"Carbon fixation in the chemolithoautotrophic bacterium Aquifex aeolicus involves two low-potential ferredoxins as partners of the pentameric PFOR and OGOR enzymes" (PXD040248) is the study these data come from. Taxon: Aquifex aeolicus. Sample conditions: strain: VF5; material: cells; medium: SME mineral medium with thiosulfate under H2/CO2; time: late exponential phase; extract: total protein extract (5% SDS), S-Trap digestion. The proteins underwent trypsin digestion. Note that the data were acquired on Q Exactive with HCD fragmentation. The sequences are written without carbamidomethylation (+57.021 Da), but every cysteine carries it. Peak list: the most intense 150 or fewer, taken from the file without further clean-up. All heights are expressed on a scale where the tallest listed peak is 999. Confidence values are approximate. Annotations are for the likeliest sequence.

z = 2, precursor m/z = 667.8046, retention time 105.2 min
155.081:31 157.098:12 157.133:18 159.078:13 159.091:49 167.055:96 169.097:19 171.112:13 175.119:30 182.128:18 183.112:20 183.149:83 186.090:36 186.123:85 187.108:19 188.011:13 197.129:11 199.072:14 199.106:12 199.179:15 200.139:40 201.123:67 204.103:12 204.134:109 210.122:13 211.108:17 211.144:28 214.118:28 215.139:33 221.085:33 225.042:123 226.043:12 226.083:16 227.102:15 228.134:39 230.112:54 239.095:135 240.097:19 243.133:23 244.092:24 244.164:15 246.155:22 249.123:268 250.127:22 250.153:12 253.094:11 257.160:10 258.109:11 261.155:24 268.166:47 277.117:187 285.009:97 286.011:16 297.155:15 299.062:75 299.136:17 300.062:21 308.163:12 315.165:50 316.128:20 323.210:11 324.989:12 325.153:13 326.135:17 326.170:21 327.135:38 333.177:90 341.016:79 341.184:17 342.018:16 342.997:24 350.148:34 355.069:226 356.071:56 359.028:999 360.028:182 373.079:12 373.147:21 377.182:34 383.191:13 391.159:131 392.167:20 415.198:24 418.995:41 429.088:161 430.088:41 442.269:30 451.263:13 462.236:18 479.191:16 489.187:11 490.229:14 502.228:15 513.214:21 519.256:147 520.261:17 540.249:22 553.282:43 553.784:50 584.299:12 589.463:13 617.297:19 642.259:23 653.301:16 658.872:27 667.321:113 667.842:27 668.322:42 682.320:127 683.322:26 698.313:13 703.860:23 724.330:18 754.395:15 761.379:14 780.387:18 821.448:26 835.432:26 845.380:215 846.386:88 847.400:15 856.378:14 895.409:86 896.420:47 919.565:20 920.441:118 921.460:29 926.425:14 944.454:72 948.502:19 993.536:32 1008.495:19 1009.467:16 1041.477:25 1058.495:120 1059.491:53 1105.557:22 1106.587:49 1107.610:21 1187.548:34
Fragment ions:
- 249.123: a2
- 845.380: y6
- 277.117: b2
- 519.256: y4
- 391.159: b3
- 682.320: y5
- 1058.495: y8
- 204.134: y2
- 333.177: y3
- 846.386: y6 13C
- 186.123: y2-H2O
- 944.454: y7
- 1059.491: y8 13C
- 315.165: y3-H2O
- 159.091: imm. W
- 1187.548: y9
- 377.182: internal-NVY
- 683.322: y5 13C
- 1041.477: y8-NH3
- 642.259: internal-YYWE
- 540.249: internal-NVYY
- 250.127: a2 13C
- 513.214: internal-YYW
- 373.147: b3-H2O
- 187.108: y2-NH3
- 462.236: a4
- 520.261: y4 13C
- 479.191: internal-YWE
- 653.301: b5
- 502.228: y4-NH3
- 490.229: b4
Proposed sequence: FENVYYWEGK [0.99]
Modifications: none | Molecular formula: C65H83N13O18 | Calculated monoisotopic mass: 1333.5979 Da | Intensity explained: 31% | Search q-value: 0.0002 | Protein: Isocitrate dehydrogenase [NADP] (icd, O67480) | Location: 6-15 | Measured neutral mass: 1333.595 Da | Termini: one end was not made by the enzyme | Residues whose order the peaks leave open: G9-K10